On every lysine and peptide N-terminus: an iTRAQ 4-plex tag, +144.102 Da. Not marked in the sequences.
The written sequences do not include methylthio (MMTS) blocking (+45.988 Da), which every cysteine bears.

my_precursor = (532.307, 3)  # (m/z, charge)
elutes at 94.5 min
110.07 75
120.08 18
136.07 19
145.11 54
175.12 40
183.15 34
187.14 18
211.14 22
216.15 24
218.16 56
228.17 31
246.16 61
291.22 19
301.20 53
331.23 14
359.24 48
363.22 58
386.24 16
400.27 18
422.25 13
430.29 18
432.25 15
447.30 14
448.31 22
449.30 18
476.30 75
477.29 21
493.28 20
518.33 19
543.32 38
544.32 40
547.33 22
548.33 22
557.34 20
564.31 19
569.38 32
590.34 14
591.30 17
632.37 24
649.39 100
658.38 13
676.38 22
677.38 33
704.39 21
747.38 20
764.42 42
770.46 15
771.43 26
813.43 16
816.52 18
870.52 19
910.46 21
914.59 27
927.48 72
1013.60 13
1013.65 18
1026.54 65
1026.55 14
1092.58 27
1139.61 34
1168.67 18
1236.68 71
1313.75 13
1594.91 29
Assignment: TIPLVYDAMKR - 0.99
Molecular formula: C67[13C]6H123N17[15N]2O18S
Monoisotopic mass: 1593.9156 Da
Explained intensity: 36%
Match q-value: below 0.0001
Taxon: Acidithiobacillus ferrooxidans
Order taken from the database: P3-L4, A8-K10
Ions assigned:
110.07 75 "?"
120.08 18 "?"
136.07 19 "imm. Y"
145.11 54 "tag ion"
175.12 40 "y1+"
183.15 34 "?"
187.14 18 "?"
211.14 22 "?"
216.15 24 "?"
218.16 56 "a1+"
228.17 31 "?"
246.16 61 "b1+"
291.22 19 "?"
301.20 53 "?"
331.23 14 "?"
359.24 48 "b2+"
363.22 58 "?"
386.24 16 "?"
400.27 18 "?"
422.25 13 "?"
430.29 18 "y2-NH3+"
432.25 15 "?"
447.30 14 "?"
448.31 22 "?"
449.30 18 "?"
476.30 75 "?"
477.29 21 "?"
493.28 20 "?"
518.33 19 "?"
543.32 38 "?"
544.32 40 "?"
547.33 22 "?"
548.33 22 "?"
557.34 20 "?"
564.31 19 "?"
569.38 32 "b4+"
590.34 14 "?"
591.30 17 "?"
632.37 24 "y4-NH3+"
649.39 100 "y4+"
658.38 13 "?"
676.38 22 "?"
677.38 33 "?"
704.39 21 "?"
747.38 20 "y5-NH3+"
764.42 42 "y5+"
770.46 15 "?"
771.43 26 "?"
813.43 16 "?"
816.52 18 "?"
870.52 19 "?"
910.46 21 "y6-NH3+"
914.59 27 "?"
927.48 72 "y6+"
1013.60 13 "?"
1013.65 18 "?"
1026.54 65 "?"
1026.55 14 "y7+"
1092.58 27 "?"
1139.61 34 "?"
1168.67 18 "?"
1236.68 71 "y9+"
1313.75 13 "?"
1594.91 29 "?"

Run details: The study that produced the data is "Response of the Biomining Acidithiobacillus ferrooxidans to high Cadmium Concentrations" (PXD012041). The sample is from Acidithiobacillus ferrooxidans ATCC 53993. Recorded for this sample: strain: ATCC 53993; material: cells; itraq mix: control (114), adapted to 100 mM CdSO4 (115), 60 min shock in 75 mM CdSO4 (116). Enzyme: trypsin. MS/MS acquired on TripleTOF 5600.